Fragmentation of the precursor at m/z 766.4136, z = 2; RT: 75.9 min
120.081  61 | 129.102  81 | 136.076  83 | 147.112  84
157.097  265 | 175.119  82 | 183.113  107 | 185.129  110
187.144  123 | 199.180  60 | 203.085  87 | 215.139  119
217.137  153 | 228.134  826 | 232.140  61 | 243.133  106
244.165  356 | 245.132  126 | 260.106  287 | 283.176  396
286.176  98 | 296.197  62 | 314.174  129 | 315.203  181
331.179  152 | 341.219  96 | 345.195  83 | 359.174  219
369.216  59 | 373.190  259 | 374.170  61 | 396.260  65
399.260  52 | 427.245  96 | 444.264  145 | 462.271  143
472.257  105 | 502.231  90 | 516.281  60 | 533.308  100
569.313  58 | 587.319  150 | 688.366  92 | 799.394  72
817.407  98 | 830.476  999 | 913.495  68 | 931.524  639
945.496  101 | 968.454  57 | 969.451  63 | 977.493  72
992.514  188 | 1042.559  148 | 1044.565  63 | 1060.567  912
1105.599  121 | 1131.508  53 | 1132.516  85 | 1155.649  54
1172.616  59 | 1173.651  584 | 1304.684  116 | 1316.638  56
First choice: VGAMLETPSLAFAPK
Certainty: 99%
Runners-up: n/a
Mods: none
Chemical formula: C70H114N16O20S
Mass error: +0.7 ppm
Bonds covered: 12 of 14
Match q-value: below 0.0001
Source protein: phosphoenolpyruvate--protein phosphotransferase (Pden_0863, A1B0D0)
Organism: Paracoccus denitrificans
Order taken from the database: V1-G2, S9-L10
Ion assignments: F immonium (120.081), a2 (129.102), y1 (147.112), b2 (157.097), internal LA (185.129), internal AM (203.085), internal LE-CO (215.139), internal ML-CO (217.137), b3 (228.134), internal LE (243.133), y2 (244.165), internal ML (245.132), internal GAM (260.106), y3 (315.203), a4 (331.179), b4 (359.174), internal PSLA (369.216), internal GAML (373.190), a5 (444.264), y4 (462.271), b5 (472.257), y5-NH3 (516.281), y5 (533.308), internal PSLAFA (587.319), y13++ (688.366), b8 (799.394), y8 (830.476), y9 (931.524), y10-H2O (1042.559), y10 (1060.567), y11-H2O (1155.649), y11 (1173.651), y12 (1304.684)

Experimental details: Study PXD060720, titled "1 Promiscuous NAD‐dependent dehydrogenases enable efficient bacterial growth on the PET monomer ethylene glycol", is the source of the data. The sample was prepared from Paracoccus denitrificans SD1. Recorded for this sample: material: cells. Cleavage enzyme: trypsin. The instrument in this experiment was Orbitrap Exploris 480; ions were fragmented by HCD.